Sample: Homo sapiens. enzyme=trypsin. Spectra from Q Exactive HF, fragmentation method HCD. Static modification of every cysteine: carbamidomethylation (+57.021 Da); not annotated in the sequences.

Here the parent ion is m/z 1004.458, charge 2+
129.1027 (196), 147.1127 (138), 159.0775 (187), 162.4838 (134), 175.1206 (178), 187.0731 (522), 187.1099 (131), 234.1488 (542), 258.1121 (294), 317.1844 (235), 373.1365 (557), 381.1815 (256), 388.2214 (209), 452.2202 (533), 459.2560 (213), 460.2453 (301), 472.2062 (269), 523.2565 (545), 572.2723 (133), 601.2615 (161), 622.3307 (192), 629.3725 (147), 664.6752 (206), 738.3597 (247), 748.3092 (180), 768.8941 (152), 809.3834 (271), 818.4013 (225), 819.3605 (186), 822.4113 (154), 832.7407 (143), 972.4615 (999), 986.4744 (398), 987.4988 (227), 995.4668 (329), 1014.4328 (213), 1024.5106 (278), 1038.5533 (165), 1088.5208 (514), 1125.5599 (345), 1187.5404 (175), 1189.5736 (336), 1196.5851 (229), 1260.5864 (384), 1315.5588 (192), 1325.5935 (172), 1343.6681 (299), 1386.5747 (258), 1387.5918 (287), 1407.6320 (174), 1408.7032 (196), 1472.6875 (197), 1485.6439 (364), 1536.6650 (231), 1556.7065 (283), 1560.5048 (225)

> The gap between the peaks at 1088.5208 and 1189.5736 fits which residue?
A residue mass of 101.0477, that of threonine (T), matches the observed gap of 101.0528.

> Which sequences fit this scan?
GEADVEFATHEEAVAAM(+15.99)SK
Confidence: 99%

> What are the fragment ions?
- 129.10: y1-H2O
- 147.11: y1
- 159.08: a2
- 187.07: b2
- 234.15: y2
- 258.11: b3
- 317.18: y3-CH4SO
- 373.14: b4
- 381.18: y3
- 388.22: y4-CH4SO
- 452.22: y4
- 459.26: y5-CH4SO
- 472.21: b5
- 523.26: y5
- 601.26: b6
- 622.33: y6
- 748.31: b7
- 809.38: y15-H2O++
- 818.40: y15++
- 819.36: b8
- 822.41: y8
- 972.46: prec-CH4SO++
- 995.47: prec-H2O++
- 1024.51: y10-CH4SO
- 1088.52: y10
- 1125.56: y11-CH4SO
- 1189.57: y11
- 1260.59: y12
- 1315.56: b12
- 1343.67: y13-CH4SO
- 1386.57: b13
- 1407.63: y13
- 1485.64: b14
- 1556.71: b15